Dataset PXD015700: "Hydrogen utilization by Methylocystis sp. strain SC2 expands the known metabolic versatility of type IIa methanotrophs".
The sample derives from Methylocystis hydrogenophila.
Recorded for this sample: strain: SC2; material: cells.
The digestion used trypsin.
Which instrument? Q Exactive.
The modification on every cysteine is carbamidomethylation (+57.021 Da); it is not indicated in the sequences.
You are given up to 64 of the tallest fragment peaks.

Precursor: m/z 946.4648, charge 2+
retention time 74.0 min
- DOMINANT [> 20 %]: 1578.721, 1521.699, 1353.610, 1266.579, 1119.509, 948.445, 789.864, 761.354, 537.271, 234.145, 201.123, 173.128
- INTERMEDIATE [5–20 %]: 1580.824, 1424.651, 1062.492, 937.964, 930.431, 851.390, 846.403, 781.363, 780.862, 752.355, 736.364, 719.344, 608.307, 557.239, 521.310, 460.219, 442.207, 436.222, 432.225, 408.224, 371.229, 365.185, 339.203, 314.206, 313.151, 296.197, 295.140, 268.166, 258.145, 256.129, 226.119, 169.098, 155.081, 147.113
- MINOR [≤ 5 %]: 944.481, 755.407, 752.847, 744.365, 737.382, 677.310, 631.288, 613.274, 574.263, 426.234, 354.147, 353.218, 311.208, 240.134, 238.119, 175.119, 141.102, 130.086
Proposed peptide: SLLGPASFGNPDQATAMSK (99%)
Mods: none | Mass error: +0.3 ppm | Share of listed intensity explained: 90% | Precursor neutral mass: 1890.915 Da
Labelled peaks: 130.086 (y1-17), 141.102 (PA-28 internal), 147.113 (y1), 155.081 (GP internal), 169.098 (PA internal), 173.128 (a2), 201.123 (b2), 226.119 (GPA internal), 234.145 (y2), 238.119 (PAS-18 internal), 256.129 (PAS internal), 268.166 (LGP internal), 296.197 (b3-18), 313.151 (GPAS internal), 314.206 (b3), 339.203 (LGPA internal), 353.218 (b4-18), 365.185 (y3), 371.229 (b4), 436.222 (y4), 460.219 (PASFG internal), 521.310 (b6-18), 537.271 (y5), 574.263 (PASFGN internal), 608.307 (y6), 677.310 (y13(2+)), 719.344 (y7-17), 736.364 (y7), 752.355 (y15-18(2+)), 752.847 (y15-17(2+)), 755.407 (b8-18), 761.354 (y15(2+)), 780.862 (y16-18(2+)), 781.363 (y16-18(2+) iso1), 789.864 (y16(2+)), 846.403 (y17(2+)), 851.390 (y8), 930.431 (y9-18), 944.481 (b10), 948.445 (y9), 1062.492 (y10), 1119.509 (y11), 1266.579 (y12), 1353.610 (y13), 1424.651 (y14), 1521.699 (y15), 1578.721 (y16)